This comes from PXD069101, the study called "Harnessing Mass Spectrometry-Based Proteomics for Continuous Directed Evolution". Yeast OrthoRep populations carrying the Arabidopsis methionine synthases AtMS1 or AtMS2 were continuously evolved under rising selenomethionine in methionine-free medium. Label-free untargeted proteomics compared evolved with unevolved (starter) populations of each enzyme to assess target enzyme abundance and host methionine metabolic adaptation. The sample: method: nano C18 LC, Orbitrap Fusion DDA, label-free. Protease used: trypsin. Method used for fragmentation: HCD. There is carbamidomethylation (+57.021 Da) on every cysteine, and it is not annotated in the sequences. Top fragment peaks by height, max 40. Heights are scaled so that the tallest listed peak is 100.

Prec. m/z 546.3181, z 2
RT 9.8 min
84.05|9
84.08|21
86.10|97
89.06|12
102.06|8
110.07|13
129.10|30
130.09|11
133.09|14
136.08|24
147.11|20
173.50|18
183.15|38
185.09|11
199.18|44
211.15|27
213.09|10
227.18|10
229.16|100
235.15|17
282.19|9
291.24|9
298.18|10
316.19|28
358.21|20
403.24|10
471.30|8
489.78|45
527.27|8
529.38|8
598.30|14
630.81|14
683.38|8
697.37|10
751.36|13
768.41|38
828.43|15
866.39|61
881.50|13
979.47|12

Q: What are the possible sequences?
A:
1) LPIAVAHGEGK (confidence 99%)

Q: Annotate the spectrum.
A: 147.11 -> y1 +K, 527.27 -> y5, 598.30 -> y6 +A, 697.37 -> y7 +V, 768.41 -> y8 +A, 881.50 -> y9 +I, 489.78 -> y10^2 +P, 211.15 -> b2 +LP, 129.10 -> y1-H2O, 130.09 -> y1-NH3, 183.15 -> a2, 282.19 -> int. PIA, 84.05 -> immonium E-H2O, 84.08 -> immonium K-NH3, 86.10 -> immonium L/I, 102.06 -> immonium E, 110.07 -> immonium H

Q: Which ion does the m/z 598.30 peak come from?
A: m/z 598.30 corresponds to y6, i.e. the last 6 residues (AHGEGK), charge 1+.

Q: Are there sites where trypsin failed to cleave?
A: There are none.

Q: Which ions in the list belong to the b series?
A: b2.

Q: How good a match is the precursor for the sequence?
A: Error +7.5 ppm vs. calculated m/z 546.3140.